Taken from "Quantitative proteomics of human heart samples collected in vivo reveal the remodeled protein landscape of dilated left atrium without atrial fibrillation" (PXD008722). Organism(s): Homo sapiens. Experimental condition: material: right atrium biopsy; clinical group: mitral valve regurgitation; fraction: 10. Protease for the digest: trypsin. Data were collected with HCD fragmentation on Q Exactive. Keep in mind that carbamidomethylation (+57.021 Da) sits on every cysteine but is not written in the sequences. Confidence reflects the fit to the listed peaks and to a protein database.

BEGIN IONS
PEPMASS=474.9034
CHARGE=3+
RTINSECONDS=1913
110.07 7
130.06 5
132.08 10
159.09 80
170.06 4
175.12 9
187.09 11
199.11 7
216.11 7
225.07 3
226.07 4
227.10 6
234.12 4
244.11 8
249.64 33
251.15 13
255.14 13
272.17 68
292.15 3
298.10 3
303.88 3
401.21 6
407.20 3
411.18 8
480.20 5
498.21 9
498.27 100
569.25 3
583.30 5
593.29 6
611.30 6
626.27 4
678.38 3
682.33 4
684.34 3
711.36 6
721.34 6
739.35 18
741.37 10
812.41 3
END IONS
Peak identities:
| m/z | ion |
|---|---|
| 175.12 | y1 |
| 272.17 | y2 |
| 401.21 | y3 |
| 498.27 | y4 |
| 249.64 | y4^2 |
| 684.34 | y5 |
| 741.37 | y6 |
| 251.15 | b2 |
| 411.18 | b3 |
| 498.21 | b4 |
| 611.30 | b5 |
| 682.33 | b6 |
| 739.35 | b7 |
| 255.14 | y2-17 |
| 480.20 | b4-18 |
| 593.29 | b5-18 |
| 721.34 | b7-18 |
| 583.30 | a5 |
| 711.36 | a7 |
| 199.11 | PE-28 internal |
| 216.11 | GW-28 internal |
| 227.10 | PE internal |
| 244.11 | GW internal |
| 298.10 | HC internal |
| 110.07 | immonium H |
| 159.09 | immonium W |
Plausible peptides:
- LHCSIAGWPEPR (high)
Modified residues: only the fixed ones | Monoisotopic mass: 1421.6874 Da | Protein: Myomesin-1 (MYOM1, P52179) | Protein positions: 296-307 | Stretches of unproven order: L1-H2